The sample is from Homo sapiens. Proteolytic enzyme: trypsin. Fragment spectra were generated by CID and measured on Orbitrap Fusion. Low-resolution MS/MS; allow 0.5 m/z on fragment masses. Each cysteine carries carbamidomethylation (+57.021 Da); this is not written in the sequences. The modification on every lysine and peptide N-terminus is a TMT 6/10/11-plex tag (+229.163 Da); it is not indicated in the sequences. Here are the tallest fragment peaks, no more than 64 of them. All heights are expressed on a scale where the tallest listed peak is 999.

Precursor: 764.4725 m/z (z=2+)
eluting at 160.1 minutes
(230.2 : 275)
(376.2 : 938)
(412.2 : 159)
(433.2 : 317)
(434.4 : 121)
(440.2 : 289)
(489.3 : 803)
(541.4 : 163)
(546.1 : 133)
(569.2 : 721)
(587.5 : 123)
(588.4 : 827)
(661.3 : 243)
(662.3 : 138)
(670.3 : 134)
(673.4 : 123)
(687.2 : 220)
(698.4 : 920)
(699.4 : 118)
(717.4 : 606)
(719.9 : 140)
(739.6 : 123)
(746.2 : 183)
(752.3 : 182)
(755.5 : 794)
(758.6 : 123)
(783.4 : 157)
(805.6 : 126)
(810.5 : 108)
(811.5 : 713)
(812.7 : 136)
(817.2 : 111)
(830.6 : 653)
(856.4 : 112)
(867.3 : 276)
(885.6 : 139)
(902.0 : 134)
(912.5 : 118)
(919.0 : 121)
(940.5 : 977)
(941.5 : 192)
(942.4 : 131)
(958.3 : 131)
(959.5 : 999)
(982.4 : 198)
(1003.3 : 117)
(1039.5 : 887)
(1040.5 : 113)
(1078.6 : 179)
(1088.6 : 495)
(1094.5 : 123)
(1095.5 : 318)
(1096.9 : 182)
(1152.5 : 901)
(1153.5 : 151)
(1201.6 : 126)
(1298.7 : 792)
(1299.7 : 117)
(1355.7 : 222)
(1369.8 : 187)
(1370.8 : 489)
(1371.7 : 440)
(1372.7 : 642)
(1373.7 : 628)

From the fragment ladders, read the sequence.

The neutral mass is 1526.930 Da for the 2+ precursor at m/z 764.4725.

Reading the y ions from the C-terminus, with water plus a proton (19.018) as the start:
y1 376.2: +357.2 = K(+229.16)
y2 489.3: +113.1 = L/I
y3 588.4: +99.1 = V
y4 717.4: +129.0 = E
y5 830.6: +113.2 = L/I
y6 959.5: +128.9 = E
y7 1088.6: +129.1 = E
y8 1201.6: +113.0 = L/I
The last y ion falls 326.3 short of MH+, which corresponds to P with the terminal +229.16

Beginning at a proton (1.007), read the b ions from the N-terminus:
b2 440.2: +439.2 = a mass that would fit L/I + P, after taking off the terminal +229.16
b3 569.2: +129.0 = E
b4 698.4: +129.2 = E
b5 811.5: +113.1 = L/I
b6 940.5: +129.0 = E
b7 1039.5: +99.0 = V
b8 1152.5: +113.0 = L/I
From the final b ion to the full peptide (MH+, water subtracted): 357.4 = K(+229.16)

Peptide match PLEELEVLK; calc. mass 1526.933 Da. The mass differences alone cannot distinguish L from I.

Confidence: 0.99
Peak assignments:
- 376.2: y1
- 412.2: a2
- 440.2: b2
- 489.3: y2
- 541.4: a3
- 569.2: b3
- 588.4: y3
- 698.4: b4
- 717.4: y4
- 755.5: prec-H2O^2+
- 783.4: a5
- 811.5: b5
- 812.7: b5 M+1
- 830.6: y5
- 940.5: b6
- 959.5: y6
- 1039.5: b7
- 1040.5: b7 M+1
- 1088.6: y7
- 1152.5: b8
- 1153.5: b8 M+1
- 1201.6: y8